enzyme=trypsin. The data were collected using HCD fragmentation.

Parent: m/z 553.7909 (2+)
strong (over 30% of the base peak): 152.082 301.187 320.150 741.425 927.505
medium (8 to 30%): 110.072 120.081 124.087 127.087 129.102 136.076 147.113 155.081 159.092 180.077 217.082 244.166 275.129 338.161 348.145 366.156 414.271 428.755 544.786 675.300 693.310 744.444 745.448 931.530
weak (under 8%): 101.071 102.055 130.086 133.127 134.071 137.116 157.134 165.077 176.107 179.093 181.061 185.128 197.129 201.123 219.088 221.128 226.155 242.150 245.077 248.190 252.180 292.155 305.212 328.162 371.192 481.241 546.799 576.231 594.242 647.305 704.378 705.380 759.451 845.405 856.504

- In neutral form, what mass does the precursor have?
  The calculation (m/z − 1.00728) × 2 returns 1105.567 Da.

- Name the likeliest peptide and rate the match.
  (+42.01)-HWGGNVLGPK
Estimated probability: 0.99

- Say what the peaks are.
    110.072 H immonium
  127.087 int. GP-CO
  129.102 y1-H2O
  130.086 y1-NH3
  147.113 y1
  152.082 a1
  155.081 int. GP
  159.092 W immonium
  180.077 b1
  226.155 y2-H2O
  244.166 y2
  301.187 y3
  328.162 int. GGNV
  338.161 a2
  348.145 b2-H2O
  366.156 b2
  414.271 y4
  544.786 precursor-H2O++
  576.231 b5-H2O
  594.242 b5
  675.300 b6-H2O
  693.310 b6
  741.425 y8
  845.405 b8-H2O
  927.505 y9

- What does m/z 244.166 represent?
  That peak, m/z 244.166, is y2: the last 2 residues (PK), charge 1+.

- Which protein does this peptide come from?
  Large ribosomal subunit protein eL8 (RPL7A, P62424), residues 236 to 245.